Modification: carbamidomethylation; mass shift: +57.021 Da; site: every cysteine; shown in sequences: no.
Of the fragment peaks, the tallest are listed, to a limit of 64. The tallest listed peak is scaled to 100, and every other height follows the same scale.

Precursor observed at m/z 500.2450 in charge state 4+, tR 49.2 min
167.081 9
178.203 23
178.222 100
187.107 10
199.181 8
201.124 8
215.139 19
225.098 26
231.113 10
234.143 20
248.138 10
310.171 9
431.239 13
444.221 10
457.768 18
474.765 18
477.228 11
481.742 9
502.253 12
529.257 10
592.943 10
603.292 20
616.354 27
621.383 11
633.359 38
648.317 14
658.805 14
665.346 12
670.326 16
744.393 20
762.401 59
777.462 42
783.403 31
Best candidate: QFK(+114.04)FQDDNVEGDKVSK
ID confidence: highly likely
Formula: C86H132N24O31 | Share of listed intensity explained: 33% | Cleavages seen: 6 of 15 | Neutral mass: 1996.951 Da
Explained peaks:
mz,ion
234.14,y2
248.14,a2
431.24,y8++
603.29,y11++
633.36,y6
648.32,b4-NH3
658.81,y12-NH3++
665.35,b4
744.39,y7-H2O
762.40,y7

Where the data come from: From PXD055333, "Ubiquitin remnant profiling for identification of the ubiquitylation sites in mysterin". Species sampled: Homo sapiens. Digestion protease: trypsin. Fragmentation: HCD; instrument: Orbitrap Fusion Lumos.